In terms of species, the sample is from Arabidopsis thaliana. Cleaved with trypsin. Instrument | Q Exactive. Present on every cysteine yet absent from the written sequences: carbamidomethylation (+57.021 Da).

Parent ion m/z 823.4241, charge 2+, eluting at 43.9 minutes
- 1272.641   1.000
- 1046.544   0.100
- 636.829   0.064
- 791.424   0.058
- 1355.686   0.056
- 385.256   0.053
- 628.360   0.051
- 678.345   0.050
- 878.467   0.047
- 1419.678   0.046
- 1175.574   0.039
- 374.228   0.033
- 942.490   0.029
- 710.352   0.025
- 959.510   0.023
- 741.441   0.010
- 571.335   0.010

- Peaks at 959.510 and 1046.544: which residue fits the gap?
  The gap amounts to 87.034; the matching residue is serine (S) at residue mass 87.032.

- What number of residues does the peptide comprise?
  13 amino acid residues.

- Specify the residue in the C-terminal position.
  Arginine (R)

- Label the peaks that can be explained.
  385.26 [y3], 571.34 [y4], 628.36 [y5], 741.44 [y6], 959.51 [y7], 1046.54 [y8], 1175.57 [y9], 1272.64 [y10], 636.83 [y10^2+], 1419.68 [y11], 942.49 [y7-NH3], 1355.69 [y11-CH4SO], 791.42 [precursor-CH4SO^2+]

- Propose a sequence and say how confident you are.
  ILM[Oxidation]PESW[Dioxidation]IGWPLR [good]

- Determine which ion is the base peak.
  m/z 1272.641: y10, the last 10 residues (PESWIGWPLR), charge 1+.